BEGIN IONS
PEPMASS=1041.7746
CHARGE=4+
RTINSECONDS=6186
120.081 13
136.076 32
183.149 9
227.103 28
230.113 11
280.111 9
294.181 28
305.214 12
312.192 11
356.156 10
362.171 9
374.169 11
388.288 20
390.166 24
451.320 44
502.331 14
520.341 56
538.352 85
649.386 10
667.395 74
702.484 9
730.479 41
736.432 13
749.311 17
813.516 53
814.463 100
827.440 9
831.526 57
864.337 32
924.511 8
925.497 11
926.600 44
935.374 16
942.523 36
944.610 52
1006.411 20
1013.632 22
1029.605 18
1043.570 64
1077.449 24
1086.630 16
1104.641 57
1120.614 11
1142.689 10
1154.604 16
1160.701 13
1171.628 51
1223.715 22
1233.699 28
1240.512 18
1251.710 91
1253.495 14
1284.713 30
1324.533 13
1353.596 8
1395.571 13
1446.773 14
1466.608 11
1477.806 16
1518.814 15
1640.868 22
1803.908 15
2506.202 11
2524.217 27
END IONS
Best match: K[TMTpro]SPLTIC[Carbamidomethyl]FPEYPGSNTYEDAAAYIQTQFESK[TMTpro] (99%)
Modifications: a TMTpro tag on K1, carbamidomethylation on C7 and a TMTpro tag on K31; Calculated mass: 4163.0695 Da; Mass error: -0.0 ppm; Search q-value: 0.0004; Measured neutral mass: 4163.069 Da; Stretches of unproven order: K1-S2, P3-L4, P9-E10, P12-A21, A22-Y23
Ions assigned:
| m/z | ion |
|---|---|
| 120.081 | imm. F |
| 136.076 | imm. Y |
| 227.103 | int. PE |
| 230.113 | int. QT |
| 294.181 | int. PLT-H2O |
| 305.214 | intact tag |
| 312.192 | int. PLT |
| 356.156 | int. PGSN |
| 374.169 | int. FPE |
| 390.166 | int. PEY |
| 451.320 | y1 |
| 502.331 | b2-H2O |
| 520.341 | b2 |
| 538.352 | y2 |
| 649.386 | y3-H2O |
| 667.395 | y3 |
| 702.484 | a4 |
| 730.479 | b4 |
| 813.516 | b5-H2O |
| 814.463 | y4 |
| 831.526 | b5 |
| 924.511 | y5-H2O |
| 925.497 | y5-NH3 |
| 926.600 | b6-H2O |
| 942.523 | y5 |
| 944.610 | b6 |
| 1043.570 | y6 |
| 1086.630 | b7-H2O |
| 1104.641 | b7 |
| 1154.604 | y7-NH3 |
| 1171.628 | y7 |
| 1223.715 | a8 |
| 1233.699 | b8-H2O |
| 1251.710 | b8 |
| 1284.713 | y8 |
| 1477.806 | b10 |
| 1518.814 | y10 |
| 1640.868 | b11 |
| 2506.202 | y20-H2O |
| 2524.217 | y20 |

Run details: Sampled organism(s): Rattus norvegicus. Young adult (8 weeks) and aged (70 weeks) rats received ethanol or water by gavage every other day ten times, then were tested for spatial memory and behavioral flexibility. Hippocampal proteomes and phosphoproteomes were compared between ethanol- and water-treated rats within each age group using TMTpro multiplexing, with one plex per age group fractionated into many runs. Conditions of this sample: material: hippocampus; time: young adult (8 weeks old at start); tmt mix: ethanol gavage and water gavage rats; fraction: 4. Proteins were cut into peptides with trypsin. The data come from Q Exactive HF.